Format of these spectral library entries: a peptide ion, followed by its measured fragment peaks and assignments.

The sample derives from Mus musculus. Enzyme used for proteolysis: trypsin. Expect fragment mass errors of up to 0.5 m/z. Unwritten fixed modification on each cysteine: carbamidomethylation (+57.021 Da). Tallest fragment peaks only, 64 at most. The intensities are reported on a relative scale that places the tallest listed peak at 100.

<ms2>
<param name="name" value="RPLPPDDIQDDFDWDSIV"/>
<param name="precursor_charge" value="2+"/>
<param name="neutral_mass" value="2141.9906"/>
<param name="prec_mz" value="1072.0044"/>
<peak_mz>159.1 195.0 201.1 217.2 235.0 245.1 254.1 274.2 281.1 285.2 302.1 325.2 326.1 339.2 350.3 354.1 367.3 368.2 371.2 373.1 386.6 464.1 651.3 661.5 664.2 664.9 673.9 676.4 681.3 685.4 743.4 745.0 763.1 764.1 771.3 773.4 791.4 792.4 797.8 815.0 847.3 883.7 896.3 904.6 930.2 947.0 997.5 999.5 1004.6 1032.5 1033.7 1036.0 1147.6 1159.5 1245.6 1262.6 1263.6 1326.7 1327.8 1328.8 1329.9 1524.7 1525.8 1540.8</peak_mz>
<ab>93 19 23 26 23 25 52 21 32 29 62 35 19 31 20 33 100 21 38 23 19 28 19 19 49 61 25 51 20 19 20 25 24 28 19 22 93 78 21 22 30 19 26 43 20 21 33 23 19 36 44 26 21 31 24 84 44 33 49 33 20 75 48 23</ab>
<ion>"W immonium" "" "" "" "" "" "b2" "" "" "" "" "" "" "a3" "b3-NH3" "" "b3" "b3 iso1" "" "" "" "b4" "" "" "" "" "" "b6" "" "" "" "" "b13++" "" "" "b7-H2O" "b7" "" "" "" "" "" "" "b8" "" "" "" "" "a9 or b17-H2O++" "b9" "" "" "b10" "" "b11-NH3" "b11" "b11 iso1" "" "" "" "" "b13" "b13 iso1" ""</ion>
</ms2>
Reliability: near certain, 99%

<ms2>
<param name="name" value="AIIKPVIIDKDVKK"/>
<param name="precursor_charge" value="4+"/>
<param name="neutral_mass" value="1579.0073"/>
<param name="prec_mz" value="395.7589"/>
<peak_mz>143.1 147.2 157.2 158.1 169.1 175.2 183.1 185.1 187.4 197.2 198.2 199.2 222.0 226.2 227.2 228.2 242.2 244.1 246.2 257.2 275.2 283.1 297.5 300.4 310.3 311.2 325.2 331.3 343.2 353.3 359.2 366.6 374.3 375.3 377.2 378.2 385.3 387.1 410.3 423.3 441.3 446.3 458.3 470.4 472.3 480.0 489.3 498.2 561.3 571.2 578.1 585.5 586.4 617.5 622.5 684.4 732.5 733.4 742.4 845.6 846.7 958.7 959.6 1057.7</peak_mz>
<ab>12 26 100 16 74 10 9 27 12 61 10 19 8 12 12 12 10 16 18 9 17 9 9 8 35 8 14 10 11 8 19 10 13 9 50 22 16 9 9 9 8 12 14 10 19 14 14 10 14 18 15 12 11 19 9 16 28 10 8 32 15 37 13 12</ab>
<ion>"" "y1" "a2" "" "" "" "" "b2" "" "" "" "" "" "" "" "" "" "" "" "" "y2" "" "" "" "" "" "" "" "" "" "" "" "y3" "" "" "" "" "" "" "y7++" "" "" "" "" "" "y8++" "y4" "" "" "" "y10++" "" "" "y5" "b6" "" "y6" "y6 iso1" "" "y7" "y7 iso1" "y8" "y8 iso1" "y9"</ion>
</ms2>
Reliability: near certain, 99%

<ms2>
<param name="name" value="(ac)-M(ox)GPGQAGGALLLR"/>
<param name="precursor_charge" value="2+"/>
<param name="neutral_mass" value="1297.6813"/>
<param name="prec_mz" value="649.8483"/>
<peak_mz>120.1 129.2 136.1 147.1 155.0 171.1 175.1 201.2 219.1 226.2 243.2 260.1 381.2 395.3 415.6 419.0 454.3 469.2 472.2 478.4 486.3 487.6 488.4 499.2 502.5 512.1 514.4 517.3 522.0 526.7 527.4 534.6 536.3 538.4 542.1 543.2 546.3 553.4 565.3 567.4 569.5 578.3 584.5 585.5 586.5 591.2 612.1 614.2 630.9 632.1 635.1 647.7 702.0 734.4 756.5 770.5 827.5 829.6 830.5 898.5 955.5 956.6 1052.6 1053.8</peak_mz>
<ab>38 64 66 26 37 23 26 23 61 29 19 20 22 22 20 23 19 23 19 19 20 28 18 22 21 25 25 22 22 26 23 25 32 20 20 23 18 23 18 21 20 20 60 31 65 20 23 36 25 76 22 28 21 31 19 19 47 29 18 24 40 22 100 60</ab>
<ion>"" "" "" "" "" "" "y1" "" "a2" "" "" "" "" "" "" "" "" "" "" "y10++" "" "" "" "" "" "b5-NH3" "y4" "" "" "" "" "" "" "" "" "" "" "" "" "y5-H2O" "" "" "" "" "" "" "" "" "" "" "" "" "" "" "" "y8" "" "" "" "y9 or b10" "y10" "y10 iso1" "y11" "y11 iso1"</ion>
</ms2>
Reliability: near certain, 98%